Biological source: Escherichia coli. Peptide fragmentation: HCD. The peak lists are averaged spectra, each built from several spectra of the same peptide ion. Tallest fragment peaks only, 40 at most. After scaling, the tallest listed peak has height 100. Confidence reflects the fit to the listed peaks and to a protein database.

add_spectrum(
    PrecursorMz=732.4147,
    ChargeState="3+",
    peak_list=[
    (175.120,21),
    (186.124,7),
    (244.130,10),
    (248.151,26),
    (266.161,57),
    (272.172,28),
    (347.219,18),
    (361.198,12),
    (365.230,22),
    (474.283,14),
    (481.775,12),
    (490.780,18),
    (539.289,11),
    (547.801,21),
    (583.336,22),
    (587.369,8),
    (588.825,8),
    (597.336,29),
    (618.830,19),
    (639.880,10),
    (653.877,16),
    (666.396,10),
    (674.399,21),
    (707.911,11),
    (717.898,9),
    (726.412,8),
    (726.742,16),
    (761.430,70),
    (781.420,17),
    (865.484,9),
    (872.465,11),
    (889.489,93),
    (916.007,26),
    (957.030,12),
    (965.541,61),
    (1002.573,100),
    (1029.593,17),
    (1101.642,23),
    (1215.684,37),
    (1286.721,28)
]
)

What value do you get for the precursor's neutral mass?
Subtract 1.00728 from the m/z and multiply the result by 3: 2194.222 Da.

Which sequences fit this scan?
HKVTSIDKANVLQSSILWR
Match confidence: 99%

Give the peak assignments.
175.120 (y1) | 361.198 (y2) | 474.283 (y3) | 587.369 (y4) | 674.399 (y5) | 761.430 (y6) | 889.489 (y7) | 1002.573 (y8) | 1101.642 (y9) | 1215.684 (y10) | 1286.721 (y11) | 707.911 (y12++) | 865.484 (y15++) | 916.007 (y16++) | 965.541 (y17++) | 1029.593 (y18++) | 266.161 (b2) | 365.230 (b3) | 666.396 (b6) | 781.420 (b7) | 490.780 (b9++) | 547.801 (b10++) | 597.336 (b11++) | 653.877 (b12++) | 872.465 (y7-NH3) | 957.030 (y17-NH3++) | 248.151 (b2-H2O) | 347.219 (b3-H2O) | 481.775 (b9-H2O++) | 539.289 (b10-NH3++) | 588.825 (b11-NH3++) | 726.412 (prec-H2O+++) | 726.742 (prec-NH3+++) | 244.130 (int(DK))